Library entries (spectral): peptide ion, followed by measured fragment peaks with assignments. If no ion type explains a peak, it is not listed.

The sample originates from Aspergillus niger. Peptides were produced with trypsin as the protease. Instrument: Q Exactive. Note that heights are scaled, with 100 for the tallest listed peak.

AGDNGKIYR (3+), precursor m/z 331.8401
84.081 | 67% "imm. K-NH3"
86.097 | 47% "imm. L/I"
87.056 | 34% "imm. N"
88.040 | 18% "imm. D"
101.071 | 21% "a(2)"
112.087 | 8% "imm. R-NH3"
129.065 | 13% "b(2)"
136.075 | 21% "imm. Y"
145.060 | 13% "GD-CO internal"
158.092 | 10% "y(1)-NH3"
172.070 | 7% "NG internal"
173.056 | 11% "GD internal"
175.119 | 56% "y(1)"
186.123 | 16% "GK internal"
230.077 | 7% "DN internal"
281.671 | 7% "y(4)-NH3²⁺"
290.183 | 4% "y(4)²⁺"
318.694 | 15% "y(5)²⁺"
321.154 | 12% "y(2)-NH3"
338.181 | 56% "y(2)"
367.202 | 16% "y(6)-NH3²⁺"
375.715 | 13% "y(6)²⁺"
424.714 | 6% "y(7)-NH3²⁺"
433.233 | 5% "y(7)²⁺"
451.265 | 100% "y(3)"
461.738 | 9% "y(8)²⁺"
579.360 | 19% "y(4)"
619.354 | 5% "y(5)-NH3"
636.380 | 51% "y(5)"
733.400 | 7% "y(6)-NH3"
750.419 | 9% "y(6)"
Estimated confidence: 99%

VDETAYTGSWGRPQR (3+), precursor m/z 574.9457
136.075 | 100% "imm. Y"
159.091 | 16% "imm. W"
175.119 | 34% "y(1)"
187.107 | 38% "a(2)"
215.102 | 43% "b(2)"
328.113 | 19% "DET-H2O internal"
346.127 | 16% "DET internal"
383.199 | 13% "y(3)-NH3"
400.229 | 36% "y(3)"
522.765 | 18% "y(9)²⁺"
596.327 | 20% "y(5)-NH3"
604.300 | 41% "y(10)²⁺"
639.820 | 41% "y(11)²⁺"
690.344 | 28% "y(12)²⁺"
745.858 | 17% "y(13)-H2O²⁺"
754.860 | 24% "y(13)²⁺"
782.398 | 15% "y(6)-NH3"
812.381 | 20% "y(14)²⁺"
926.450 | 20% "y(8)-NH3"
1027.500 | 24% "y(9)-NH3"
Estimated confidence: 99%

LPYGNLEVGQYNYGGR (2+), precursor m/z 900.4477
136.075 | 100% "imm. Y"
175.118 | 9% "y(1)"
183.149 | 39% "a(2)"
211.143 | 34% "b(2)"
289.158 | 8% "y(3)"
318.142 | 14% "PYG internal"
335.134 | 13% "YGN internal"
356.195 | 8% "b(3)-H2O"
432.184 | 15% "PYGN internal"
452.227 | 9% "y(4)"
729.325 | 12% "y(6)"
914.407 | 90% "y(8)"
1013.468 | 58% "y(9)"
1142.523 | 55% "y(10)"
1255.598 | 13% "y(11)"
1426.665 | 55% "y(13)"
1589.734 | 33% "y(14)"
Estimated confidence: 90%